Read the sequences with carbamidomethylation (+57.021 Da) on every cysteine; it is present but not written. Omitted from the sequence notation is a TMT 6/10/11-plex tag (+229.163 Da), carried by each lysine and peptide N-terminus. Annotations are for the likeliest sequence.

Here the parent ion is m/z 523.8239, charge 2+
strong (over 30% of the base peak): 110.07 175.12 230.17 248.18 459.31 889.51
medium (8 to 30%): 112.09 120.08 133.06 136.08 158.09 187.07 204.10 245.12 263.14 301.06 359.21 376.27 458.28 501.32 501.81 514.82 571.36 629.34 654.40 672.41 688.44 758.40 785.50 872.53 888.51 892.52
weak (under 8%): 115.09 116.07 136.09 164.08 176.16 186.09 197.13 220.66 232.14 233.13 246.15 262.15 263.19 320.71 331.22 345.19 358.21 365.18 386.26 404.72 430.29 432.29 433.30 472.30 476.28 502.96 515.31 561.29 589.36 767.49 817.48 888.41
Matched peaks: 175.12 [y1 +R] | 262.15 [y2 +S] | 476.28 [y4 +TL] | 589.36 [y5 +L] | 688.44 [y6 +V] | 359.21 [b1 +E] | 458.28 [b2 +V] | 571.36 [b3 +L] | 672.41 [b4 +T] | 785.50 [b5 +L] | 872.53 [b6 +S] | 158.09 [y1-NH3] | 245.12 [y2-NH3] | 358.21 [y3-NH3] | 654.40 [b4-H2O] | 767.49 [b5-H2O] | 331.22 [a1] | 430.29 [a2] | 514.82 [prec-H2O++] | 515.31 [prec-NH3++] | 112.09 [imm R-NH3] | 230.17 [tag ion]
Possible peptides:
  EVLTLSR - 0.99
Elemental formula: C43[13C]4H84N11[15N]O14
Theoretical neutral mass: 1045.6334 Da
Precursor mass error: -0.2 ppm
Explained intensity: 42%
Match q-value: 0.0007
Precursor neutral mass: 1045.633 Da

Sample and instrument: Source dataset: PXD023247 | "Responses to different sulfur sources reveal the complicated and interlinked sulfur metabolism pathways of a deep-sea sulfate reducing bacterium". Material from Oceanidesulfovibrio marinus was analysed. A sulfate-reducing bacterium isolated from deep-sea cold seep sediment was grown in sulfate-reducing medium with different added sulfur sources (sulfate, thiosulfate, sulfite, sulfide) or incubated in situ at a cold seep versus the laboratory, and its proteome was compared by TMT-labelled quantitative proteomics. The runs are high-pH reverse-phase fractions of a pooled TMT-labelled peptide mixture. Sample conditions: run type: fraction series; strain: CS1; material: cells. The enzyme used for digestion was trypsin. Fragmentation was carried out by HCD, with Q Exactive Plus as the instrument.